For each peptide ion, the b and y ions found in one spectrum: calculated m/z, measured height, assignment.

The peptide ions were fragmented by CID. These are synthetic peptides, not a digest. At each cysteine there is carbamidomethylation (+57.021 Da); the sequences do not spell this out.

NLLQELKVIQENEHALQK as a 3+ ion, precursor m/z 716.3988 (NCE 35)
(228.134) 38 b(2)+
(230.150) 2 y(4)++
(275.171) 12 y(2)+
(298.679) 7 y(5)++
(341.218) 104 b(3)+
(363.201) 3 y(6)++
(388.255) 24 y(3)+
(420.222) 22 y(7)++
(420.253) 22 b(7)++
(459.293) 40 y(4)+
(469.277) 20 b(4)+
(469.787) 20 b(8)++
(484.743) 19 y(8)++
(526.329) 4 b(9)++
(548.773) 24 y(9)++
(590.358) 7 b(10)++
(596.352) 64 y(5)+
(598.320) 32 b(5)+
(605.315) 22 y(10)++
(654.849) 64 y(11)++
(654.880) 64 b(11)++
(711.404) 1 b(6)+
(718.896) 5 y(12)++
(725.394) 19 y(6)+
(775.438) 133 y(13)++
(776.422) 42 b(13)++
(839.437) 195 y(7)+
(839.499) 195 b(7)+
(839.960) 195 y(14)++
(844.952) 29 b(14)++
(880.471) 32 b(15)++
(903.989) 581 y(15)++
(937.013) 79 b(16)++
(938.567) 81 b(8)+
(960.531) 999 y(16)++
(968.480) 71 y(8)+
(1001.042) 119 b(17)++
(1017.073) 4 y(17)++
(1051.651) 34 b(9)+
(1096.538) 50 y(9)+
(1179.710) 9 b(10)+
(1209.622) 25 y(10)+
(1308.691) 21 y(11)+
(1308.752) 21 b(11)+
(1422.795) 2 b(12)+
(1436.786) 3 y(12)+
(1549.870) 1 y(13)+
(1551.838) 4 b(13)+

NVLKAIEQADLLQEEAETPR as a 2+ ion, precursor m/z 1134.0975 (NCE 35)
(327.203) 58 b(3)+
(373.219) 209 y(3)+
(455.298) 45 b(4)+
(502.262) 99 y(4)+
(526.335) 268 b(5)+
(573.299) 347 y(5)+
(593.309) 14 y(10)++
(598.338) 12 b(11)++
(639.419) 300 b(6)+
(686.341) 9 y(12)++
(702.342) 366 y(6)+
(750.370) 61 y(13)++
(768.461) 266 b(7)+
(783.430) 39 b(14)++
(831.384) 474 y(7)+
(871.434) 8 y(15)++
(883.470) 10 b(16)++
(896.520) 182 b(8)+
(906.952) 20 y(16)++
(947.991) 24 b(17)++
(959.443) 786 y(8)+
(967.557) 265 b(9)+
(998.515) 18 b(18)++
(1072.527) 731 y(9)+
(1077.076) 24 y(19)++
(1082.584) 670 b(10)+
(1185.611) 999 y(10)+
(1195.668) 283 b(11)+
(1300.638) 890 y(11)+
(1308.752) 473 b(12)+
(1371.675) 798 y(12)+
(1436.811) 216 b(13)+
(1499.734) 812 y(13)+
(1565.853) 158 b(14)+
(1628.776) 847 y(14)+
(1694.896) 178 b(15)+
(1741.860) 499 y(15)+
(1765.933) 66 b(16)+
(1812.897) 571 y(16)+
(1894.976) 232 b(17)+
(1940.992) 58 y(17)+
(1996.023) 122 b(18)+

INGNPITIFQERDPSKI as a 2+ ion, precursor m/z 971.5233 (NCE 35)
(347.229) 16 y(3)+
(399.199) 10 b(4)+
(444.282) 999 y(4)+
(496.251) 59 b(5)+
(559.309) 119 y(5)+
(609.336) 7 b(6)+
(616.835) 28 y(10)++
(667.359) 5 y(11)++
(692.373) 174 b(12)++
(710.383) 97 b(7)+
(715.410) 476 y(6)+
(749.886) 32 b(13)++
(772.428) 29 y(13)++
(798.412) 147 b(14)++
(823.467) 261 b(8)+
(829.449) 44 y(14)++
(844.452) 250 y(7)+
(905.976) 794 b(16)++
(914.981) 691 y(16)++
(972.511) 17 y(8)+
(1098.594) 36 b(10)+
(1119.579) 863 y(9)+
(1227.637) 53 b(11)+
(1232.663) 550 y(10)+
(1383.738) 77 b(12)+
(1498.765) 991 b(13)+
(1543.848) 8 y(13)+
(1682.850) 34 b(15)+
(1714.912) 23 y(15)+

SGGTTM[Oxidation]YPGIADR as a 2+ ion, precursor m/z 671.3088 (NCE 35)
(202.082) 2 b(3)+
(290.146) 52 y(2)+
(303.130) 23 b(4)+
(314.674) 2 y(6)++
(361.183) 239 y(3)+
(396.206) 3 y(7)++
(404.178) 16 b(5)+
(469.724) 41 y(8)++
(474.267) 23 y(4)+
(520.247) 73 y(9)++
(531.289) 76 y(5)+
(551.213) 59 b(6)+
(570.771) 43 y(10)++
(599.282) 75 y(11)++
(627.793) 8 y(12)++
(628.341) 999 y(6)+
(714.276) 166 b(7)+
(791.405) 522 y(7)+
(811.329) 18 b(8)+
(868.351) 12 b(9)+
(938.440) 243 y(8)+
(981.435) 178 b(10)+
(1039.488) 163 y(9)+
(1052.472) 48 b(11)+
(1140.535) 6 y(10)+
(1167.499) 35 b(12)+
(1197.557) 4 y(11)+

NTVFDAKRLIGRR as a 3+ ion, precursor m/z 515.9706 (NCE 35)
(166.114) 5 y(2)++
(175.119) 101 y(1)+
(216.098) 139 b(2)+
(251.166) 7 y(4)++
(307.708) 6 y(5)++
(315.166) 70 b(3)+
(331.220) 58 y(2)+
(385.759) 68 y(6)++
(388.242) 74 y(3)+
(449.806) 39 y(7)++
(462.235) 16 b(4)+
(466.751) 94 b(8)++
(485.325) 429 y(8)++
(501.326) 67 y(4)+
(523.293) 7 b(9)++
(542.839) 262 y(9)++
(577.262) 29 b(5)+
(579.835) 35 b(10)++
(608.346) 79 b(11)++
(614.410) 37 y(5)+
(616.373) 999 y(10)++
(648.299) 19 b(6)+
(665.907) 739 y(11)++
(686.396) 271 b(12)++
(716.431) 84 y(12)++
(770.511) 5 y(6)+
(776.394) 3 b(7)+
(898.606) 1 y(7)+
(932.495) 1 b(8)+
(1045.579) 1 b(9)+
(1158.663) 4 b(10)+
(1215.684) 1 b(11)+

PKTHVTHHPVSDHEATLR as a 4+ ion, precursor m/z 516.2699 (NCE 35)
(155.425) 3 b(4)+++
(164.105) 1 b(3)++
(175.119) 34 y(1)+
(188.448) 1 b(5)+++
(195.129) 7 y(3)++
(222.131) 5 b(6)+++
(226.155) 106 b(2)+
(230.648) 1 y(4)++
(242.801) 1 y(6)+++
(281.144) 1 y(7)+++
(282.169) 4 b(5)++
(288.203) 19 y(2)+
(295.169) 4 y(5)++
(310.154) 8 y(8)+++
(327.203) 21 b(3)+
(332.692) 36 b(6)++
(343.177) 9 y(9)+++
(345.854) 9 b(9)+++
(363.698) 165 y(6)++
(375.528) 112 y(10)+++
(378.877) 15 b(10)+++
(389.251) 77 y(3)+
(401.222) 43 b(7)++
(407.888) 4 b(11)+++
(421.212) 174 y(7)++
(421.214) 174 y(11)+++
(460.288) 418 y(4)+
(464.728) 71 y(8)++
(466.901) 44 y(12)+++
(469.751) 518 b(8)++
(500.583) 87 y(13)+++
(518.278) 2 b(9)++
(533.606) 59 y(14)+++
(534.931) 240 b(14)+++
(558.610) 100 b(15)+++
(563.330) 999 b(5)+
(567.812) 15 b(10)++
(579.292) 183 y(15)+++
(589.330) 197 y(5)+
(592.292) 36 b(16)+++
(611.328) 7 b(11)++
(612.975) 574 y(16)+++
(629.987) 44 b(17)+++
(631.318) 64 y(11)++
(655.673) 97 y(17)+++
(664.378) 21 b(6)+
(668.841) 232 b(12)++
(699.847) 17 y(12)++
(726.389) 33 y(6)+
(737.371) 115 b(13)++
(750.371) 46 y(13)++
(799.905) 31 y(14)++
(801.437) 108 b(7)+
(841.416) 14 y(7)+
(928.448) 48 y(8)+
(938.495) 32 b(8)+
(983.006) 1 y(17)++
(1027.517) 8 y(9)+
(1124.569) 17 y(10)+
(1134.617) 1 b(10)+

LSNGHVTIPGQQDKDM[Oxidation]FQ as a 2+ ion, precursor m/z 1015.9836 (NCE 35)
(294.145) 6 y(2)+
(315.166) 3 b(3)+
(372.188) 4 b(4)+
(441.180) 10 y(3)+
(460.253) 8 b(9)++
(509.247) 53 b(5)+
(556.207) 3 y(4)+
(605.264) 14 y(10)++
(608.315) 113 b(6)+
(616.823) 5 b(12)++
(661.806) 6 y(11)++
(674.336) 93 b(13)++
(684.302) 145 y(5)+
(709.363) 136 b(7)+
(738.384) 48 b(14)++
(761.864) 4 y(13)++
(795.897) 33 b(15)++
(799.329) 63 y(6)+
(822.447) 507 b(8)+
(830.393) 33 y(14)++
(858.904) 65 y(15)++
(869.415) 507 b(16)++
(915.926) 85 y(16)++
(919.500) 24 b(9)+
(927.388) 26 y(7)+
(942.949) 365 b(17)++
(959.442) 80 y(17)++
(976.521) 133 b(10)+
(1055.446) 5 y(8)+
(1104.580) 32 b(11)+
(1112.468) 25 y(9)+
(1209.521) 999 y(10)+
(1232.638) 20 b(12)+
(1322.604) 60 y(11)+
(1347.665) 45 b(13)+
(1423.652) 139 y(12)+
(1475.760) 28 b(14)+
(1522.721) 32 y(13)+
(1590.787) 17 b(15)+
(1659.780) 2 y(14)+

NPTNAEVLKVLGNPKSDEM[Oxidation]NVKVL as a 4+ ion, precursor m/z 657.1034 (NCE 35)
(212.103) 70 b(2)+
(231.170) 50 y(2)+
(313.151) 30 b(3)+
(359.265) 77 y(3)+
(360.210) 36 y(6)++
(424.731) 17 y(7)++
(425.892) 15 y(11)+++
(427.194) 29 b(4)+
(458.334) 42 y(4)+
(463.906) 20 y(12)+++
(482.244) 28 y(8)++
(482.913) 17 y(13)+++
(484.264) 27 b(9)++
(498.231) 37 b(5)+
(520.608) 54 y(14)+++
(533.798) 122 b(10)++
(553.631) 51 y(15)+++
(572.377) 126 y(5)+
(589.808) 72 y(10)++
(590.340) 210 b(11)++
(593.320) 57 b(17)+++
(596.329) 383 y(16)+++
(618.851) 116 b(12)++
(627.273) 94 b(6)+
(634.024) 468 y(17)+++
(636.334) 112 b(18)+++
(638.334) 613 y(11)++
(667.047) 274 y(18)+++
(675.872) 18 b(13)++
(685.346) 61 b(19)+++
(695.356) 60 y(12)++
(710.061) 108 y(19)+++
(719.412) 98 y(6)+
(723.867) 999 y(13)++
(726.342) 80 b(7)+
(733.740) 134 y(20)+++
(756.383) 200 b(21)+++
(771.754) 905 y(21)+++
(780.409) 218 y(14)++
(788.446) 82 b(15)++
(829.943) 312 y(15)++
(832.104) 204 b(23)+++
(837.788) 287 y(23)+++
(839.426) 82 b(8)+
(848.455) 121 y(7)+
(889.476) 23 b(17)++
(893.990) 113 y(16)++
(950.532) 51 y(17)++
(953.997) 20 b(18)++
(963.482) 17 y(8)+
(967.521) 21 b(9)+
(1027.515) 26 b(19)++
(1050.514) 72 y(9)+
(1064.588) 17 y(19)++
(1066.589) 72 b(10)+
(1084.536) 66 b(20)++
(1100.106) 4 y(20)++
(1134.070) 108 b(21)++
(1178.609) 4 y(10)+
(1179.673) 10 b(11)+
(1198.118) 6 b(22)++
(1236.695) 3 b(12)+
(1275.661) 2 y(11)+
(1350.738) 1 b(13)+
(1389.704) 1 y(12)+

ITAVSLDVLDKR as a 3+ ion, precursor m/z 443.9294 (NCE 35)
(152.111) 30 y(2)++
(175.119) 7 y(1)+
(209.624) 1 y(3)++
(215.139) 262 b(2)+
(266.166) 6 y(4)++
(286.176) 12 b(3)+
(303.214) 39 y(2)+
(373.214) 8 y(6)++
(385.245) 20 b(4)+
(418.241) 28 y(3)+
(429.756) 50 y(7)++
(472.277) 4 b(5)+
(473.272) 214 y(8)++
(522.806) 302 y(9)++
(531.325) 16 y(4)+
(578.335) 1 b(11)++
(585.361) 4 b(6)+
(608.848) 999 y(11)++
(630.393) 11 y(5)+
(700.388) 14 b(7)+
(745.420) 8 y(6)+
(799.456) 3 b(8)+
(858.504) 1 y(7)+
(912.540) 1 b(9)+
(945.536) 4 y(8)+
(1027.567) 3 b(10)+
(1044.605) 1 y(9)+

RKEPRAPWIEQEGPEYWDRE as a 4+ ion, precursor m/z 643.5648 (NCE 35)
(207.627) 1 b(3)++
(210.098) 1 y(3)++
(223.138) 1 b(5)+++
(246.817) 1 b(6)+++
(256.153) 2 b(4)++
(285.203) 6 b(2)+
(303.138) 20 y(4)++
(304.162) 32 y(2)+
(334.204) 2 b(5)++
(369.722) 12 b(6)++
(378.889) 3 b(9)+++
(384.669) 77 y(5)++
(414.246) 16 b(3)+
(418.248) 3 b(7)++
(419.188) 159 y(3)+
(421.903) 26 b(10)+++
(464.590) 128 b(11)+++
(497.717) 476 y(7)++
(511.288) 22 b(8)++
(511.299) 22 b(4)+
(526.228) 137 y(8)++
(526.611) 760 b(13)+++
(558.962) 81 b(14)+++
(567.830) 115 b(9)++
(590.749) 61 y(9)++
(601.976) 285 b(15)+++
(605.268) 380 y(4)+
(632.352) 94 b(10)++
(654.778) 21 y(10)++
(667.400) 1 b(5)+
(687.654) 10 y(16)+++
(696.381) 112 b(11)++
(720.004) 33 y(17)+++
(738.437) 6 b(6)+
(756.699) 117 b(18)+++
(760.902) 564 b(12)++
(763.019) 6 y(18)+++
(768.331) 281 y(5)+
(775.842) 6 y(12)++
(789.413) 999 b(13)++
(805.717) 1 y(19)+++
(808.733) 212 b(19)+++
(837.939) 6 b(14)++
(897.374) 44 y(6)+
(902.460) 374 b(15)++
(917.408) 1 y(14)++
(983.992) 103 b(16)++
(994.427) 124 y(7)+
(1051.448) 82 y(8)+
(1180.491) 17 y(9)+
(1308.549) 2 y(10)+
(1437.592) 1 y(11)+

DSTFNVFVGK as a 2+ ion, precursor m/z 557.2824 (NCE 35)
(203.066) 135 b(2)+
(204.134) 574 y(2)+
(303.203) 380 y(3)+
(304.114) 110 b(3)+
(405.729) 83 y(7)++
(450.271) 999 y(4)+
(451.182) 263 b(4)+
(456.253) 676 y(8)++
(499.769) 82 y(9)++
(549.340) 318 y(5)+
(565.225) 38 b(5)+
(663.382) 799 y(6)+
(664.294) 590 b(6)+
(810.451) 733 y(7)+
(811.362) 453 b(7)+
(910.430) 544 b(8)+
(911.499) 746 y(8)+
(967.452) 47 b(9)+
(998.531) 1 y(9)+